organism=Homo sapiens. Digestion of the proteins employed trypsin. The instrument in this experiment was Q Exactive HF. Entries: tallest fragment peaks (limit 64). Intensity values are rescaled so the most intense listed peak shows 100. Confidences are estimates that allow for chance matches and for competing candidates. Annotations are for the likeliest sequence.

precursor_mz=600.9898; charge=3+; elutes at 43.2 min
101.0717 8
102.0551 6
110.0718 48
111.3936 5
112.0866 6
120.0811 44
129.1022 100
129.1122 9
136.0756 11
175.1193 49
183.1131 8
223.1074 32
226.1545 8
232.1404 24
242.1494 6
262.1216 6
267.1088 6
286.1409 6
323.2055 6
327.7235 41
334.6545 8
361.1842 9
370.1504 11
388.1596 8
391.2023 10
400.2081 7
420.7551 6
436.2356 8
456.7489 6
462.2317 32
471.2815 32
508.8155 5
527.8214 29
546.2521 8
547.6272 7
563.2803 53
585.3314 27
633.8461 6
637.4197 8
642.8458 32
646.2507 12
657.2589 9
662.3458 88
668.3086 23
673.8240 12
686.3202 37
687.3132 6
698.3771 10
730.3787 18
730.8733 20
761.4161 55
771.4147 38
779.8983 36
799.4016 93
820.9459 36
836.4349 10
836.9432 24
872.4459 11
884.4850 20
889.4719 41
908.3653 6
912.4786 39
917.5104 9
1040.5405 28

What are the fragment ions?
175.1193 y1 +R, 232.1404 y2 +G, 361.1842 y3 +E, 462.2317 y4 +T, 563.2803 y5 +T, 662.3458 y6 +V, 761.4161 y7 +V, 889.4719 y8 +Q, 686.3202 b7, 799.4016 b8 +L, 400.2081 b8²⁺, 912.4786 b9 +I, 456.7489 b9²⁺, 1040.5405 b10 +Q, 223.1074 y4-NH3²⁺, 546.2521 y5-NH3, 872.4459 y8-NH3, 436.2356 y8-H2O²⁺, 668.3086 b7-H2O, 334.6545 b7-H2O²⁺, 391.2023 b8-H2O²⁺, 771.4147 a8, 242.1494 internal IQ, 101.0717 immonium Q, 102.0551 immonium E, 112.0866 immonium R-NH3, 129.1122 immonium R

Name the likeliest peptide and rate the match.
NRPSSGSLIQVVTTEGR (prob. 99%)